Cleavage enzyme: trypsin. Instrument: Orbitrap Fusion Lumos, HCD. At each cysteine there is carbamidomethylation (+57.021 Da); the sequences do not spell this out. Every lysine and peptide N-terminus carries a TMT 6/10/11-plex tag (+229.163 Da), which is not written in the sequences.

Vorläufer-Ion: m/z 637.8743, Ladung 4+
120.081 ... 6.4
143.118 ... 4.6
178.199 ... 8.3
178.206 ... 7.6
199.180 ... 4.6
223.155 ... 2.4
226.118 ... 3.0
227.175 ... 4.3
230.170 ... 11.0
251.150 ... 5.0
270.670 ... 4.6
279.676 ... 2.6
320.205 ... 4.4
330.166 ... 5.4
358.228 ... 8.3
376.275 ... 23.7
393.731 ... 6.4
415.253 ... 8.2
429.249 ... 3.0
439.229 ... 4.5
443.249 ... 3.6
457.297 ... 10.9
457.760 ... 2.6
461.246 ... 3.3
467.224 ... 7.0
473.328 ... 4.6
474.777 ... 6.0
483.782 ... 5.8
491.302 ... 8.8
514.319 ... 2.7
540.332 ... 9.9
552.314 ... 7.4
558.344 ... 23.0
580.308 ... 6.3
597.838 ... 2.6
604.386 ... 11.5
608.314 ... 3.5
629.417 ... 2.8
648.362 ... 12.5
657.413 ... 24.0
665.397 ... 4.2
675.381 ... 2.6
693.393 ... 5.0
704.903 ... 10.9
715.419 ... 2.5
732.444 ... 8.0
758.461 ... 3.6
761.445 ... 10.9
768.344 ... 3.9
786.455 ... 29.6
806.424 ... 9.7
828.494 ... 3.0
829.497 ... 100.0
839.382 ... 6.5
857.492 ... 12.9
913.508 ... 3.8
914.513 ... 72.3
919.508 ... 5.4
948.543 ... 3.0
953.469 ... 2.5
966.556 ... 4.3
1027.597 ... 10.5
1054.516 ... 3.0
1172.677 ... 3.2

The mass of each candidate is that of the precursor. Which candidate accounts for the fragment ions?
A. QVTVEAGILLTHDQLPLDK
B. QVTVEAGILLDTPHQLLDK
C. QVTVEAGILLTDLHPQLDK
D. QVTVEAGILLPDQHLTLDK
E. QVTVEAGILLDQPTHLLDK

Selected: C, QVTVEAGILLTDLHPQLDK.

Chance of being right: 0.99
Ion assignments:
  376.275 y1
  491.302 y2
  604.386 y3
  732.444 y4
  829.497 y5
  415.253 y5^2+
  966.556 y6
  483.782 y6^2+
  597.838 y8^2+
  648.362 y9^2+
  704.903 y10^2+
  761.445 y11^2+
  358.228 b1
  457.297 b2
  558.344 b3
  657.413 b4
  786.455 b5
  857.492 b6
  914.513 b7
  1027.597 b8
  715.419 y4-17
  948.543 y6-18
  474.777 y6-18^2+
  629.417 a4
  758.461 a5
  199.180 IL-28 internal
  223.155 LH-28 internal
  226.118 PQ internal
  227.175 IL internal
  251.150 LH internal
  330.166 TVE internal
  443.249 LLTD internal
  467.224 TDLH internal
  230.170 intact tag